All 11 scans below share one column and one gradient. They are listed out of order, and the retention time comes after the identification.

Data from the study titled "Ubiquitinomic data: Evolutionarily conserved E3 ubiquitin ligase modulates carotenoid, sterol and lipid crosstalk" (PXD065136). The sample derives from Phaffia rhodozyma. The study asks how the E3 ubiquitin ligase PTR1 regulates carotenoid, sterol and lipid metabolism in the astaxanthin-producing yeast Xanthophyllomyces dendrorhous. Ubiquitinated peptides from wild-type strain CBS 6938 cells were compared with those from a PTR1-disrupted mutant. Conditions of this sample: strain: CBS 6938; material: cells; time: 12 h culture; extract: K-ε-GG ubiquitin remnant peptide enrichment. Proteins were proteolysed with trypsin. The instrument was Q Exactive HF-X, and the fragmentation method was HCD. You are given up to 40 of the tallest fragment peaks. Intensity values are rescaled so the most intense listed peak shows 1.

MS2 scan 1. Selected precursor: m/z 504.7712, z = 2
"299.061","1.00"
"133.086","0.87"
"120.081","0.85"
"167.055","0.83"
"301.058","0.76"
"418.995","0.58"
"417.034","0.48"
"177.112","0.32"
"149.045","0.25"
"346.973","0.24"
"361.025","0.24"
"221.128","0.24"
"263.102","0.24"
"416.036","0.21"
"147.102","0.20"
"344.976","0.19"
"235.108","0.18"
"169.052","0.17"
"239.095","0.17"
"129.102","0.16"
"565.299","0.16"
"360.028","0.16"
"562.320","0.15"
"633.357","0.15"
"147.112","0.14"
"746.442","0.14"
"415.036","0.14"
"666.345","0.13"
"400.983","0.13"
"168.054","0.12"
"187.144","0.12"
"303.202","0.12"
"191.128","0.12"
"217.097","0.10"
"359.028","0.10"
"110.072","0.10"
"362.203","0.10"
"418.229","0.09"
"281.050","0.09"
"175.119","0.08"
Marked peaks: 147.112 -> y1+, 362.203 -> y3+, 562.320 -> y5+, 633.357 -> y6+, 746.442 -> y7+, 263.102 -> b2+, 129.102 -> y1-H2O+, 235.108 -> a2+, 120.081 -> immonium F
Proposed peptide: FDLASITNK
Certainty: 0.99
Apparently also in the isolation window: MTHLTNFTFDGVK [z=3] - 303.202 -> y3+, 418.229 -> y4+, 565.299 -> y5+, 666.345 -> y6+
Elution time: 72.0 minutes

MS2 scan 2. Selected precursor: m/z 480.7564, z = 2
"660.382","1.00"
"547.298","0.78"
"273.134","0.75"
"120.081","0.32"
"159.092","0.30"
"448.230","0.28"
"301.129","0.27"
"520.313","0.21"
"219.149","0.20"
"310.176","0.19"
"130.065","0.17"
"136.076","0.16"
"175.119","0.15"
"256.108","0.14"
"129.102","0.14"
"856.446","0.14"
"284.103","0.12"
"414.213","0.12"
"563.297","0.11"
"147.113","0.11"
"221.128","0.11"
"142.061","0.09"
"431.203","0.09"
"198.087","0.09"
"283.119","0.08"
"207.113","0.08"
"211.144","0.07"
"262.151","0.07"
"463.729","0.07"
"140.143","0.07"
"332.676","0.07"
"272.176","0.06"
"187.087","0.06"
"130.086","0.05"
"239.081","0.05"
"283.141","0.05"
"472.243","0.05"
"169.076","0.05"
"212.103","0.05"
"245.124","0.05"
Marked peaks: 175.119 -> y1+, 262.151 -> y2+, 448.230 -> y3+, 547.298 -> y4+, 660.382 -> y5+, 301.129 -> b2+, 414.213 -> b3+, 245.124 -> y2-NH3+, 431.203 -> y3-NH3+, 283.119 -> b2-H2O+, 284.103 -> b2-NH3+, 273.134 -> a2+, 472.243 -> precursor-NH3++, 159.092 -> immonium W
Proposed peptide: NWIVWSR
Certainty: 0.99
Elution time: 82.0 minutes

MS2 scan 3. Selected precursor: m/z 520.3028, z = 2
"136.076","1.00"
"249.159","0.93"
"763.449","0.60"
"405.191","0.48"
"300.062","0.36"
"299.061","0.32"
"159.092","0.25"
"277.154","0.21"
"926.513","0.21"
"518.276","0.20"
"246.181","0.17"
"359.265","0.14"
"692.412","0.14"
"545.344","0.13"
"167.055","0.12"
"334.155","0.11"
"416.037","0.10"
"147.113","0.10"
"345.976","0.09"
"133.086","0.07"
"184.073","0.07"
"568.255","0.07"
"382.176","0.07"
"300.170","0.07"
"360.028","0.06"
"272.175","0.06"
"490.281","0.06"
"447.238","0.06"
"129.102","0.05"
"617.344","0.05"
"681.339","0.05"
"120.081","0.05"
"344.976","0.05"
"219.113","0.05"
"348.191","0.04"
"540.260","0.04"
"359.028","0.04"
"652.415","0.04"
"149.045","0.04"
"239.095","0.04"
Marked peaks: 147.113 -> y1+, 246.181 -> y2+, 359.265 -> y3+, 545.344 -> y4+, 692.412 -> y5+, 763.449 -> y6+, 926.513 -> y7+, 277.154 -> b2+, 348.191 -> b3+, 681.339 -> b5+, 129.102 -> y1-H2O+, 249.159 -> a2+, 219.113 -> AF internal, 272.175 -> WI-CO internal, 300.170 -> WI internal, 334.155 -> FW internal, 382.176 -> YAF internal, 405.191 -> AFW internal, 447.238 -> FWI internal, 518.276 -> AFWI internal, 568.255 -> YAFW internal, 120.081 -> immonium F, 136.076 -> immonium Y, 159.092 -> immonium W
Proposed peptide: LYAFWIVK
Certainty: 0.99
Elution time: 87.7 minutes

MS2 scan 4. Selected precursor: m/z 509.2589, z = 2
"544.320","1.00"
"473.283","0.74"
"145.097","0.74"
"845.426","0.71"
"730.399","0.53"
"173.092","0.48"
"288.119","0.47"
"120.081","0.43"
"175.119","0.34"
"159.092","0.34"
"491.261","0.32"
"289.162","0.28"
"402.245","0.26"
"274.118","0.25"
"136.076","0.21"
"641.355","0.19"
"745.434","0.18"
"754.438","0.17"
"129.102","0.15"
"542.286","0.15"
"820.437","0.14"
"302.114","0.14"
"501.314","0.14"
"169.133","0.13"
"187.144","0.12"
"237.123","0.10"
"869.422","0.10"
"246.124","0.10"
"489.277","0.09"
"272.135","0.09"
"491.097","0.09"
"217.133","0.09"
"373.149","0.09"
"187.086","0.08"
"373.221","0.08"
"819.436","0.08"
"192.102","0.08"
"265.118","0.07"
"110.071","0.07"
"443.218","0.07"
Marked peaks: 175.119 -> y1+, 289.162 -> y3+, 402.245 -> y4+, 473.283 -> y5+, 544.320 -> y6+, 730.399 -> y7+, 845.426 -> y8+, 173.092 -> b2+, 288.119 -> b3+, 272.135 -> y3-NH3+, 145.097 -> a2+, 274.118 -> DW-CO internal, 302.114 -> DW internal, 373.149 -> ADW internal, 159.092 -> immonium W
Proposed peptide: TADWAAIGGR
Certainty: 0.99
Elution time: 55.3 minutes

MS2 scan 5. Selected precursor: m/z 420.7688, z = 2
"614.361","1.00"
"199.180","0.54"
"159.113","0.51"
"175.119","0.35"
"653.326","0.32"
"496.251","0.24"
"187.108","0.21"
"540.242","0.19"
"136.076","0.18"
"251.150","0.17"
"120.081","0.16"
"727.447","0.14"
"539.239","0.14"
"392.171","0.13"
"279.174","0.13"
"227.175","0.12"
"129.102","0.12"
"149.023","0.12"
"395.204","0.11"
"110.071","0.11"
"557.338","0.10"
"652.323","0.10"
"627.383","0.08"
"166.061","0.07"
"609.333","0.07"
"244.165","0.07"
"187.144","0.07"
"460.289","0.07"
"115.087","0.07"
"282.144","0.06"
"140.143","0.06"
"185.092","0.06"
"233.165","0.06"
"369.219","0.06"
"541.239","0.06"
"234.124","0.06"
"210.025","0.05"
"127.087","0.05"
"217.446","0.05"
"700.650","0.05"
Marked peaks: 175.119 -> y1+, 460.289 -> y4+, 557.338 -> y5+, 279.174 -> y5++, 614.361 -> y6+, 727.447 -> y7+, 227.175 -> b2+, 199.180 -> a2+
Proposed peptide: LLGPSVVR
Certainty: 0.99
Elution time: 44.2 minutes

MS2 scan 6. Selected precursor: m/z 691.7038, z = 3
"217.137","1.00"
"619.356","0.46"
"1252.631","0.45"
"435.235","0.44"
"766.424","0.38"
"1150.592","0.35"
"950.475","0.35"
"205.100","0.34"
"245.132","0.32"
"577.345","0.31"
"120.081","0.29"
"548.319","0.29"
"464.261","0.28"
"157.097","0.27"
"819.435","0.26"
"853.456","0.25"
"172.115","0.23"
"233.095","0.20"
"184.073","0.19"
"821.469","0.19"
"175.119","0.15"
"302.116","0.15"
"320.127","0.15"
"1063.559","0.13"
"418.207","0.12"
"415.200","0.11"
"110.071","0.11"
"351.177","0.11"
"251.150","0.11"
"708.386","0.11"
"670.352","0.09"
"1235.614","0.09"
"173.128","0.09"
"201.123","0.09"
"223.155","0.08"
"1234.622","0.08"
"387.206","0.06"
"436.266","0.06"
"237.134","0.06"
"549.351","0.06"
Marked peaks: 175.119 -> y1+, 435.235 -> y3+, 548.319 -> y4+, 619.356 -> y5+, 766.424 -> y6+, 853.456 -> y7+, 1252.631 -> y11+, 245.132 -> b2+, 708.386 -> b6+, 821.469 -> b7+, 418.207 -> y3-NH3+, 1234.622 -> y11-H2O+, 1235.614 -> y11-NH3+, 217.137 -> a2+, 223.155 -> HI-CO internal, 237.134 -> VH internal, 251.150 -> HI internal, 351.177 -> NVH internal, 464.261 -> LNVH internal, 110.071 -> immonium H, 120.081 -> immonium F
Proposed peptide: MILNVHIPSNTSFALPYR
Certainty: 0.99
Elution time: 86.1 minutes

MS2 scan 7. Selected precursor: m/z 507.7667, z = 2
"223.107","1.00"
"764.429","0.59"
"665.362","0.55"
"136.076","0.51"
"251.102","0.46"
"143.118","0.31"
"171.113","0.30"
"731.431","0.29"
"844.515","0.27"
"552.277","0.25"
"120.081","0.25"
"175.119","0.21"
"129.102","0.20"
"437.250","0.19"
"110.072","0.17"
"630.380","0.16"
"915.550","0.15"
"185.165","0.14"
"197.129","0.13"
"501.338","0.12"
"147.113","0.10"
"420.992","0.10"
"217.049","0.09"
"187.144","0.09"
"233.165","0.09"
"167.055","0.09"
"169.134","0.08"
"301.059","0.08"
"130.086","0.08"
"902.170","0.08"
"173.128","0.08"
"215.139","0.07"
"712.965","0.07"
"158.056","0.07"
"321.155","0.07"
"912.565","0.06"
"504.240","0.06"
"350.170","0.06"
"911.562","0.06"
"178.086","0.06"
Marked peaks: 175.119 -> y1+, 437.250 -> y3+, 552.277 -> y4+, 665.362 -> y5+, 764.429 -> y6+, 251.102 -> b2+, 350.170 -> b3+, 321.155 -> y2-NH3+, 223.107 -> a2+, 136.076 -> immonium Y
Proposed peptide: SYVLDVYR
Certainty: 0.99
Apparently also in the isolation window: VALTEAGLIK [z=2] - 147.113 -> y1+, 171.113 -> b2+, 501.338 -> y5+, 630.380 -> y6+, 731.431 -> y7+, 844.515 -> y8+, 915.550 -> y9+
Elution time: 63.7 minutes

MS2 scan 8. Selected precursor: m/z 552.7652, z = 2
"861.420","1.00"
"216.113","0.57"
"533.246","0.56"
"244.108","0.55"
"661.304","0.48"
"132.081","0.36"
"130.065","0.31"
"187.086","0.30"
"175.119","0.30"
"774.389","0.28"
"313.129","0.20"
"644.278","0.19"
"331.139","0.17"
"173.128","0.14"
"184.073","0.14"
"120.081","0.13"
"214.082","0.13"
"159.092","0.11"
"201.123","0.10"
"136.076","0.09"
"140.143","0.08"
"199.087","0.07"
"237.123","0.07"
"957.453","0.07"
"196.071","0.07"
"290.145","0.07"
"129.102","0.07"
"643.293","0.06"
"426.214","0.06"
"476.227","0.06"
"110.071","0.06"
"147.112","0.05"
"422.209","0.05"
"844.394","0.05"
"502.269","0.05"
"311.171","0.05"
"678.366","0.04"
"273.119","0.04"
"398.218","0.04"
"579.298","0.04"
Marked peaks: 175.119 -> y1+, 290.145 -> y2+, 476.227 -> y3+, 533.246 -> y4+, 661.304 -> y5+, 774.389 -> y6+, 861.420 -> y7+, 244.108 -> b2+, 331.139 -> b3+, 273.119 -> y2-NH3+, 643.293 -> y5-H2O+, 644.278 -> y5-NH3+, 844.394 -> y7-NH3+, 422.209 -> y7-H2O++, 313.129 -> b3-H2O+, 426.214 -> b4-H2O+, 216.113 -> a2+, 173.128 -> SL-CO internal, 201.123 -> SL internal, 159.092 -> immonium W
Proposed peptide: GWSLQGWDR
Certainty: 0.99
Elution time: 82.2 minutes

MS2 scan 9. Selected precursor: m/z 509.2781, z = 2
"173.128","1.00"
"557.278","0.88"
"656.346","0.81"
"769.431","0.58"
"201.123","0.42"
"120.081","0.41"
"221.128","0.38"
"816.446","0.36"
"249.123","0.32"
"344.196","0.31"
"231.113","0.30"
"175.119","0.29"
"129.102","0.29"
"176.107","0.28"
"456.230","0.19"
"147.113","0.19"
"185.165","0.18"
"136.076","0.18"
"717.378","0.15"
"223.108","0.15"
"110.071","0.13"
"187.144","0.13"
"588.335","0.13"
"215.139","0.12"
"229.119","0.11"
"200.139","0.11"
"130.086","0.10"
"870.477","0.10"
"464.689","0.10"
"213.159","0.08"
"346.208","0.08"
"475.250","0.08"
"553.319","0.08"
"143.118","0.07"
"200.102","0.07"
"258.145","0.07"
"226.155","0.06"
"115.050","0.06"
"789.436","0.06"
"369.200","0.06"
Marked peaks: 175.119 -> y1+, 369.200 -> y3+, 456.230 -> y4+, 557.278 -> y5+, 656.346 -> y6+, 769.431 -> y7+, 870.477 -> y8+, 249.123 -> b2+, 231.113 -> b2-H2O+, 344.196 -> b3-H2O+, 221.128 -> a2+, 185.165 -> IV-CO internal, 187.144 -> TI-CO internal, 213.159 -> IV internal, 215.139 -> TI internal, 110.071 -> immonium H, 120.081 -> immonium F
Proposed peptide: FTIVTSGHR
Certainty: 0.99
Apparently also in the isolation window: TVVEIEAQK [z=2] - 147.113 -> y1+, 201.123 -> b2+, 346.208 -> y3+, 475.250 -> y4+, 588.335 -> y5+, 717.378 -> y6+, 816.446 -> y7+
Elution time: 31.9 minutes

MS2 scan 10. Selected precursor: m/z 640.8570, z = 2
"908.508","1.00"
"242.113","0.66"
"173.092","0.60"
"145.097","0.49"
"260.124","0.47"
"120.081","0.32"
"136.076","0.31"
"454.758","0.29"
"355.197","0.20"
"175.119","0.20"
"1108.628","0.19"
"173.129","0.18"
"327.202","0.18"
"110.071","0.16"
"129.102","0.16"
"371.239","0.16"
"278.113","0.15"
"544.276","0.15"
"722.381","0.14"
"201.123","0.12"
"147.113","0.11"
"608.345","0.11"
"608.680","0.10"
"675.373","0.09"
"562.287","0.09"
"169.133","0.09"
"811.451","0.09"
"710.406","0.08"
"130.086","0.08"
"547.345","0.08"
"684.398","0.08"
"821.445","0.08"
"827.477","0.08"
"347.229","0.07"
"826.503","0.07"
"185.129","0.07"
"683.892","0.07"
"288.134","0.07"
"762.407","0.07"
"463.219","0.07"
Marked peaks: 147.113 -> y1+, 347.229 -> y3+, 547.345 -> y5+, 710.406 -> y6+, 811.451 -> y7+, 908.508 -> y8+, 454.758 -> y8++, 1108.628 -> y10+, 173.092 -> b2+, 260.124 -> b3+, 129.102 -> y1-H2O+, 130.086 -> y1-NH3+, 242.113 -> b3-H2O+, 355.197 -> b4-H2O+, 145.097 -> a2+, 173.129 -> SL-CO internal, 201.123 -> SL internal, 463.219 -> PTYT internal, 562.287 -> PTYTV internal, 675.373 -> PTYTVL internal, 136.076 -> immonium Y
Proposed peptide: TASLPTYTVLSK
Certainty: 0.99
Elution time: 67.7 minutes

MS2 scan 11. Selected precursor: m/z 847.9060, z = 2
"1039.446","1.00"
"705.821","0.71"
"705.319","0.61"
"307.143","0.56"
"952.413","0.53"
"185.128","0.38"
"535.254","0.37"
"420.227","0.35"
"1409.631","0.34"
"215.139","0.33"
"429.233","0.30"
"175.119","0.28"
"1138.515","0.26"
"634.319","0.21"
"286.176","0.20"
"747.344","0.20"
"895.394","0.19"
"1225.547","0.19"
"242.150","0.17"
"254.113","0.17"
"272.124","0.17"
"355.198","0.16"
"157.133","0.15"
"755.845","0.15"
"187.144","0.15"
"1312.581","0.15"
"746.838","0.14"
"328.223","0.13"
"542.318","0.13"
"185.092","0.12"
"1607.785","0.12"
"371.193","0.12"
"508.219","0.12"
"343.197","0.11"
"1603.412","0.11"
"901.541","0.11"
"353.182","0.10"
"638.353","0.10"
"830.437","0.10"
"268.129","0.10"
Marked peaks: 175.119 -> y1+, 508.219 -> y4+, 895.394 -> y9+, 952.413 -> y10+, 1039.446 -> y11+, 1138.515 -> y12+, 1225.547 -> y13+, 1312.581 -> y14+, 1409.631 -> y15+, 705.319 -> y15++, 755.845 -> y16++, 185.128 -> b2+, 286.176 -> b3+, 746.838 -> y16-H2O++, 638.353 -> b7-H2O+, 157.133 -> a2+, 185.092 -> PS internal, 254.113 -> PSS-H2O internal, 272.124 -> PSS internal, 371.193 -> PSSV internal, 705.821 -> y15++ 13C, 747.344 -> y16-H2O++ 13C
Proposed peptide: IATPSSVSGGGTTASMDR
Certainty: 0.99
Elution time: 41.6 minutes